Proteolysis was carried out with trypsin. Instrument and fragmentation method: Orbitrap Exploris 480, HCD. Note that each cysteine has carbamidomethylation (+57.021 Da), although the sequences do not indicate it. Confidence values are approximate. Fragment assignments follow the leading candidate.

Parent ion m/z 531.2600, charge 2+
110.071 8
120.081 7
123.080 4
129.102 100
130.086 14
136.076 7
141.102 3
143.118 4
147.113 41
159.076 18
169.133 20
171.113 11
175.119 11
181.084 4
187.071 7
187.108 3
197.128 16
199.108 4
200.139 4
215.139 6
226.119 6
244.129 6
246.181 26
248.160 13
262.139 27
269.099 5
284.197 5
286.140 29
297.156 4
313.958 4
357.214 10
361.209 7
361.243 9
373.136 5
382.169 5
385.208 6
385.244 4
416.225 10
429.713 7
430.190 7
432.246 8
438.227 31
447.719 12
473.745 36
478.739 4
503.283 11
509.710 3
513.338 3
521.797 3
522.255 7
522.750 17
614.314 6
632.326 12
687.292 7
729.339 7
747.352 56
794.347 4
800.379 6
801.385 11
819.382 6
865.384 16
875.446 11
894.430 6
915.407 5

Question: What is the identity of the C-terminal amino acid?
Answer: Lysine, written K.

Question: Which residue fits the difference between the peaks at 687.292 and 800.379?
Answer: The observed gap, 113.087, agrees with the residue mass of leucine or isoleucine (L/I), 113.084.

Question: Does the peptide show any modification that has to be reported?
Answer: Yes (deamidation on Q5).

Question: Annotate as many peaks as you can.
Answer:
129.102: y1-H2O
747.352: y7
147.113: y1
473.745: y9(2+)
438.227: y8(2+)
286.140: internal GID
262.139: y2
159.076: a2
522.750: parent-NH3(2+)
130.086: y1-NH3
632.326: y6
503.283: y5
875.446: y8
171.113: internal GI
357.214: y3-H2O
432.246: y4
522.255: parent-H2O(2+)
187.071: b2
429.713: y8-NH3(2+)
687.292: b7
430.190: b4
729.339: y7-H2O
614.314: y6-H2O
800.379: b8
244.129: y2-H2O
915.407: b9
373.136: internal DQ[Deamidated]AG
143.118: internal GI-CO
200.139: internal AK
297.156: b3-H2O

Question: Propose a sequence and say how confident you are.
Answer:
#1 DAKDQ[Deamidated]AGIDK (near certain, 99%)